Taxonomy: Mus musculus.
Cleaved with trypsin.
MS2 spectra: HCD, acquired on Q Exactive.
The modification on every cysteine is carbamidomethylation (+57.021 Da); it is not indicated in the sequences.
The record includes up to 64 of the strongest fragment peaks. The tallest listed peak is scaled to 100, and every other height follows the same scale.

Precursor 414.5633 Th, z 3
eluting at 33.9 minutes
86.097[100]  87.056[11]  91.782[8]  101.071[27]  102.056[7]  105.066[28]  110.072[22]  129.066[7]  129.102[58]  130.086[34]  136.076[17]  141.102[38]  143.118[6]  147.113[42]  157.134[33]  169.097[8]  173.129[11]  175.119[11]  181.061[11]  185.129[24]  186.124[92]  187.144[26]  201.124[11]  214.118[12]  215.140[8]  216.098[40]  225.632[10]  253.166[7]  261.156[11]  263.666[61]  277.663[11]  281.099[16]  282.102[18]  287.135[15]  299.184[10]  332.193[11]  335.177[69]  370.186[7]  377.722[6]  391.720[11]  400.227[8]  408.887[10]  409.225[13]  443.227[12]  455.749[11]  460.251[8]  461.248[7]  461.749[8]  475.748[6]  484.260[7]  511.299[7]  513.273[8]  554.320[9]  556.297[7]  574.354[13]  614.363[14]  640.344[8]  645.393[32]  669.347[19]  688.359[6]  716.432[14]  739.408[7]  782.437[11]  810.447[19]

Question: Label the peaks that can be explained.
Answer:
ion	m/z
y(1) +K	147.113
y(3) +GQ	332.193
y(4) +Q	460.251
y(6) +DL	688.359
b(4)	554.320
b(4)(2+)	277.663
b(5) +D	669.347
b(5)(2+)	335.177
b(6) +L	782.437
b(6)(2+)	391.720
b(7)(2+) +Q	455.749
b(8)(2+) +G	484.260
y(1)-H2O	129.102
y(1)-NH3	130.086
y(4)-NH3	443.227
b(2)-NH3	253.166
b(8)-NH3(2+)	475.748
parent-NH3(3+)	408.887
imm. L/I	86.097
imm. Q	101.071
imm. H	110.072
parent-NH3(3+) 13C	409.225

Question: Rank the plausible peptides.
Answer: IRFHDLQGQK (0.99)

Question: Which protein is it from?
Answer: Retinol dehydrogenase 12 (Rdh12, Q8BYK4), residues 183 to 192.